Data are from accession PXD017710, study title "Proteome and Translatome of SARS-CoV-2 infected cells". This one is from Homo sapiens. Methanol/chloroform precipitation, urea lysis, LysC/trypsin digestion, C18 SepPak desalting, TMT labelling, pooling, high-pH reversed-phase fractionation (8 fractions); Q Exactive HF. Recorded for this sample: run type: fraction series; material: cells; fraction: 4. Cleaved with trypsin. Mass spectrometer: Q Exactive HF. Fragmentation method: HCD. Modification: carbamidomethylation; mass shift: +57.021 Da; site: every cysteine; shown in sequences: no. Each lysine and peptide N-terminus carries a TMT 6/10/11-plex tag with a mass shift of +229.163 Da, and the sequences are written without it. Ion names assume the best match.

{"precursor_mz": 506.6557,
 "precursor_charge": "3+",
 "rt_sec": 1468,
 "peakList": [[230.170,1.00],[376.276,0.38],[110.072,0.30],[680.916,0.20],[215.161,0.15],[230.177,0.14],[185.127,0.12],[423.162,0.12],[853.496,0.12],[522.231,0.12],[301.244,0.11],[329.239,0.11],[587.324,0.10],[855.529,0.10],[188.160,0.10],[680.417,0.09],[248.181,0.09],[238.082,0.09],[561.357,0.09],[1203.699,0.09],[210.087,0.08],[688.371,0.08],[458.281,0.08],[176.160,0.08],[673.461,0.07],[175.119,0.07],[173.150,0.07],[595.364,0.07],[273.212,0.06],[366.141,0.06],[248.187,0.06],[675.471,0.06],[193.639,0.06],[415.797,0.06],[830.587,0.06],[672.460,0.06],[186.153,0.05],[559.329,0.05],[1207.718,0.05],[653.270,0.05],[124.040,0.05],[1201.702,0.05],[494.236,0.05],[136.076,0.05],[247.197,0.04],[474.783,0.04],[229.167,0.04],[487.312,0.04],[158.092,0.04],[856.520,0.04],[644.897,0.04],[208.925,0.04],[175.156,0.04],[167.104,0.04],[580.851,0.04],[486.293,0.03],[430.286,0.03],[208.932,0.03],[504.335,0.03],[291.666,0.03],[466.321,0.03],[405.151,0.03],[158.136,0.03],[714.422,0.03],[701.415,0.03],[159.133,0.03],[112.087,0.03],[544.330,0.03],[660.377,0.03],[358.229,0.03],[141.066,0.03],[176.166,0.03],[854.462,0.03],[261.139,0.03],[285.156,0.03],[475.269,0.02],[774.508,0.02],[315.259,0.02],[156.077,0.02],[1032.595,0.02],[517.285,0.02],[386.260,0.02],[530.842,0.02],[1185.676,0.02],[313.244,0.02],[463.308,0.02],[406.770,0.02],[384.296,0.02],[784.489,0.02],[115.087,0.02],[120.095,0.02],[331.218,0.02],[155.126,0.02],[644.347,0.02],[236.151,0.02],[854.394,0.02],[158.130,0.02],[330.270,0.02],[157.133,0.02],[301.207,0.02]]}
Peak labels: [(230.170, "intact tag"), (376.276, "y1"), (301.244, "a1"), (329.239, "b1"), (587.324, "b3"), (688.371, "b4"), (458.281, "b2"), (595.364, "y6^2+"), (415.797, "y3^2+"), (830.587, "y3"), (559.329, "a3"), (430.286, "a2"), (466.321, "y4^2+"), (660.377, "a4"), (530.842, "y5^2+")]
Best match: VEETPKK (0.95)
Elemental formula: C60[13C]12H123N12[15N]3O19
Theoretical neutral mass: 1516.9433 Da
Precursor error: +1.3 ppm
Organism: Homo sapiens
Residues the ladder does not order: P5-K6